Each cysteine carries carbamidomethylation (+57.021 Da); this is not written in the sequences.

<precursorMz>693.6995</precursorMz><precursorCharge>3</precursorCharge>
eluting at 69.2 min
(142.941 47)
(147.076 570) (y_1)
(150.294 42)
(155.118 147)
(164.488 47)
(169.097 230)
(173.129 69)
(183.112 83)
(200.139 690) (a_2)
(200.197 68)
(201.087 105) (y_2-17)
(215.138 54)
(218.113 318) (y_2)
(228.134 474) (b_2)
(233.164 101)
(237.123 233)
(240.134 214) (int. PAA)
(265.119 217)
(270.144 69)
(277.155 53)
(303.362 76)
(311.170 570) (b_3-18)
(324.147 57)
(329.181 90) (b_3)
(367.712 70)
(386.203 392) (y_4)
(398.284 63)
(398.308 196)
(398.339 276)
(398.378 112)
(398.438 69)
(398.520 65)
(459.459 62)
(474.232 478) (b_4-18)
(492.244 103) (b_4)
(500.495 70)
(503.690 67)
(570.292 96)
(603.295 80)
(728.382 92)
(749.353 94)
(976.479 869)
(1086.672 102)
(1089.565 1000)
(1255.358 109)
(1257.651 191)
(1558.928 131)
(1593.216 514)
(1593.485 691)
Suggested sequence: NITYIPDGQHTLLNLPAAQ - 0.90
Modified residues: none
Chemical formula: C93H147N25O29
Monoisotopic mass: 2078.0797 Da
Precursor error: -1.4 ppm
Share of listed intensity explained: 38%
Cleavages seen: 6 of 18
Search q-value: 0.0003
Protein match: Prohibitin (A0A5K4FC32)
Organism: Schistosoma mansoni

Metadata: The sample is from Schistosoma mansoni. Sample details: material: esophageal fragment of adult worm; time: adult, 45 days after mouse infection. Digestion: trypsin. The instrument used was Q Exactive HF.